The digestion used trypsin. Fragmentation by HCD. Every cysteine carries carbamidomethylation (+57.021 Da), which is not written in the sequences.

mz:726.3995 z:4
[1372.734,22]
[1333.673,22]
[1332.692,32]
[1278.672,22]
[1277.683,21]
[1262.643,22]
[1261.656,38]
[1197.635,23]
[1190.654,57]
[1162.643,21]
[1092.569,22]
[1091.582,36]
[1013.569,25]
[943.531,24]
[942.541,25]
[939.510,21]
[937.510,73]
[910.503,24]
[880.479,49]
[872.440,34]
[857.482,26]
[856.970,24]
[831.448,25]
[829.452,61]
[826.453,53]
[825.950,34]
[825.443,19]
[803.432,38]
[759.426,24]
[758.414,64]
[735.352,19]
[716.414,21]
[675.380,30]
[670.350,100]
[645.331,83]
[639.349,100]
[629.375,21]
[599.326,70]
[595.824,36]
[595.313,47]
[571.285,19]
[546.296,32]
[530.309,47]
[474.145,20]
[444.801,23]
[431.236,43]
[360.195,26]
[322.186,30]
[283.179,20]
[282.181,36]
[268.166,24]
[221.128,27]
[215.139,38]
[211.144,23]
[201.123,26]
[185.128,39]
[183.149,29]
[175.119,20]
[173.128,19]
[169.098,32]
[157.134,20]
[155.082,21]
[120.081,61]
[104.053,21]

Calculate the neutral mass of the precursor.
2901.569 Da, where the mass equals 4 times (m/z − 1.00728).

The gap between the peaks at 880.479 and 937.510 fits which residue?
The residue matching the gap of 57.031 is glycine (G), residue mass 57.021.

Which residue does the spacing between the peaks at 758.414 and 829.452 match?
The residue mass of alanine (A) is 71.037, which matches the gap of 71.038.

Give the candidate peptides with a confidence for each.
ERGEVVPLGPGVPALVAN[Deamidated]GFLALDVAANR (almost certain)

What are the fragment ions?
670.350 = b6, 645.331 = y6, 937.510 = b9, 758.414 = y7, 829.452 = y8, 120.081 = imm(F), 1190.654 = b12, 880.479 = b8, 530.309 = y5, 431.236 = y4, 185.128 = AL internal, 1261.656 = y12, 1091.582 = b11, 282.181 = PAL internal, 595.824 = b12++, 169.098 = PA internal, 546.296 = b11++, 1332.692 = y13, 183.149 = PL-CO internal, 360.195 = y3, 942.541 = y9, 268.166 = PLG internal, 856.970 = y17++, 211.144 = PL internal, 155.082 = GP internal, 157.134 = AL-CO internal, 175.119 = y1, 571.285 = b5

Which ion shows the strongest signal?
Identity of m/z 670.350: b6 - the first 6 residues (ERGEVV), charge 1+.